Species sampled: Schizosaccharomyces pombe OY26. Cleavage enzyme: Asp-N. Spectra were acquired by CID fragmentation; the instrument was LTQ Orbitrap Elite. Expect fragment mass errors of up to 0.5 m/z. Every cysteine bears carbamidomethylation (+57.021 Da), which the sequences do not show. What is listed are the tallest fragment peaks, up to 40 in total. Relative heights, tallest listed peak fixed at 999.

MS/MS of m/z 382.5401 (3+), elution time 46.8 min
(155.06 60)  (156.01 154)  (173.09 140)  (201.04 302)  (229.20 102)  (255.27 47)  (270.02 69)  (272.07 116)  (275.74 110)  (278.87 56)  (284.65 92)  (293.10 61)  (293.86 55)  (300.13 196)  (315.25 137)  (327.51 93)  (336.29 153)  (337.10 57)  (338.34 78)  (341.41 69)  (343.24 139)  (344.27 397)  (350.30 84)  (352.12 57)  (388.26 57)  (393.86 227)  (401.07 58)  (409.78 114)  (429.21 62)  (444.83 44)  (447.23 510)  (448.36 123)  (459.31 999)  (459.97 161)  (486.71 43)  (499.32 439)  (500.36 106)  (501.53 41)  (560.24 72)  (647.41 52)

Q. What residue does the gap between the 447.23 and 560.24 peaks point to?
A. The match is leucine or isoleucine (L/I): gap 113.01, residue mass 113.08.

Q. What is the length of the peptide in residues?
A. Residues: 10.

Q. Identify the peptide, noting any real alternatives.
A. DRVKSLFGSH (firm)

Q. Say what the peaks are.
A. 156.01 y1; 272.07 b2; 284.65 b5-H2O++; 300.13 y3; 315.25 y6-H2O++; 343.24 a3; 344.27 y9+++; 350.30 b6++; 388.26 y7++; 447.23 y4; 448.36 y4 isotope; 486.71 b9-H2O++; 499.32 b4; 500.36 b4 isotope; 560.24 y5; 647.41 y6